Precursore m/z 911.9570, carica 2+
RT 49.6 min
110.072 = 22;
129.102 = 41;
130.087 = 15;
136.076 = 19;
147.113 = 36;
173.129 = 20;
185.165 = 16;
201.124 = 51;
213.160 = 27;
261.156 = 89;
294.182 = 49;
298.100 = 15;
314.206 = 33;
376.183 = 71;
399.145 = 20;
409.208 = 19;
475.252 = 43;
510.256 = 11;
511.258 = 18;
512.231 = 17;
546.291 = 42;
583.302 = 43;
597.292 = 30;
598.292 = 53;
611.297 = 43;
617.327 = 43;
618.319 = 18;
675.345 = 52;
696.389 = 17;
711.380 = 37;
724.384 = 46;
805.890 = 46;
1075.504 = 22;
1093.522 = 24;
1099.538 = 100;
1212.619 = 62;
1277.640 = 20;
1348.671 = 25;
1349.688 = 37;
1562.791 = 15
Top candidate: IVTC[Carbamidomethyl]HLGN[Ammonia-loss]GASIAAVDGGK - leaning
Neutral mass: 1821.899 Da
Explained peaks:
110.072 = 22 (immonium H);
129.102 = 41 (y1-H2O);
130.087 = 15 (y1-NH3);
136.076 = 19 (?);
147.113 = 36 (y1);
173.129 = 20 (int VT-CO);
185.165 = 16 (a2);
201.124 = 51 (int VT);
213.160 = 27 (b2);
261.156 = 89 (y3);
294.182 = 49 (?);
298.100 = 15 (int C[Carbamidomethyl]H);
314.206 = 33 (b3);
376.183 = 71 (y4);
399.145 = 20 (int TC[Carbamidomethyl]H);
409.208 = 19 (?);
475.252 = 43 (y5);
510.256 = 11 (?);
511.258 = 18 (?);
512.231 = 17 (int TC[Carbamidomethyl]HL);
546.291 = 42 (y6);
583.302 = 43 (a5);
597.292 = 30 (?);
598.292 = 53 (y14-NH3++);
611.297 = 43 (b5);
617.327 = 43 (y7);
618.319 = 18 (?);
675.345 = 52 (y15++);
696.389 = 17 (a6);
711.380 = 37 (?);
724.384 = 46 (b6);
805.890 = 46 (y17++);
1075.504 = 22 (b11-H2O);
1093.522 = 24 (b11);
1099.538 = 100 (y13);
1212.619 = 62 (y14);
1277.640 = 20 (b13);
1348.671 = 25 (b14);
1349.688 = 37 (y15);
1562.791 = 15 (b16)

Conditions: The sample derives from Clostridioides difficile 630. Conditions of this sample: strain: 630; material: spores; extract: total spore proteins, urea 8 M. Digest: trypsin. MS/MS on Q Exactive HF, fragmentation by HCD.